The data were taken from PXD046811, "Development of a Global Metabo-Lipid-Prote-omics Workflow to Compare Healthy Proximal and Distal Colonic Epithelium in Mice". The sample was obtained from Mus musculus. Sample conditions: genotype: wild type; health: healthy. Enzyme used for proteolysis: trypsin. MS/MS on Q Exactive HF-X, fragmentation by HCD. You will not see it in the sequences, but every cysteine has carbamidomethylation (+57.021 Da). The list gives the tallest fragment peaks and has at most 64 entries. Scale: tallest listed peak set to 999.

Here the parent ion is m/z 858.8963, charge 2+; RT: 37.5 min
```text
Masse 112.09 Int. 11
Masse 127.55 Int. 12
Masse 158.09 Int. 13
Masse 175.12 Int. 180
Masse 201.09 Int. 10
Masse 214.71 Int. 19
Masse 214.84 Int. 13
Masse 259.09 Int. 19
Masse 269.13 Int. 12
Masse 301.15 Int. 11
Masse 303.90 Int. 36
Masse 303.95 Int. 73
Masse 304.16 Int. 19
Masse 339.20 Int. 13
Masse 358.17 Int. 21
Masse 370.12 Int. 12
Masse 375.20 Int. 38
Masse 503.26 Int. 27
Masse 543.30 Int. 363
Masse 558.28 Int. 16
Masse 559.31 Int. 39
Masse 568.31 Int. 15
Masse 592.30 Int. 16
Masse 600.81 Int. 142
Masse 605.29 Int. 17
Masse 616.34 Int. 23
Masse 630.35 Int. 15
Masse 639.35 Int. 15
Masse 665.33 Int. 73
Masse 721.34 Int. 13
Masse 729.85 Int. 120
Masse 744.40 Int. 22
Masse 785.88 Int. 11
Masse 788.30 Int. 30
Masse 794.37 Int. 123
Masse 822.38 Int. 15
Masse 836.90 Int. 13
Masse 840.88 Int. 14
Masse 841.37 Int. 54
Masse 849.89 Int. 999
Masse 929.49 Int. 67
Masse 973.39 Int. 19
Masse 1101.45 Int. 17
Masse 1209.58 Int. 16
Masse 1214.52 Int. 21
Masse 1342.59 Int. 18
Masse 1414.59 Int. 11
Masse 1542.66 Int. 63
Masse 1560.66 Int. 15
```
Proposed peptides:
- EEEEDRGQQLQAER (high, 99%)
Mods: none; Monoisotopic mass: 1715.7711 Da; Cleavages seen: 12 of 13; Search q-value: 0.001; Source protein: Myosin-11 (Myh11, Q69ZX3); Species: Mus musculus; Specificity: one end was not made by the enzyme; Order not shown by the fragments: G7-Q8
Identified fragments: y1 (175.12) | y2 (304.16) | y3 (375.20) | y4 (503.26) | y5 (616.34) | y6 (744.40) | y8 (929.49) | y9^2+ (543.30) | y10^2+ (600.81) | y11^2+ (665.33) | y12^2+ (729.85) | y13^2+ (794.37) | b2 (259.09) | b6 (788.30) | b8 (973.39) | b9 (1101.45) | b10 (1214.52) | b11 (1342.59) | b13 (1542.66) | y1-17 (158.09) | y3-17 (358.17) | y10-17^2+ (592.30) | y12-17^2+ (721.34) | b3-18 (370.12) | parent-18^2+ (849.89) | int. AE (201.09) | R-17 immonium (112.09)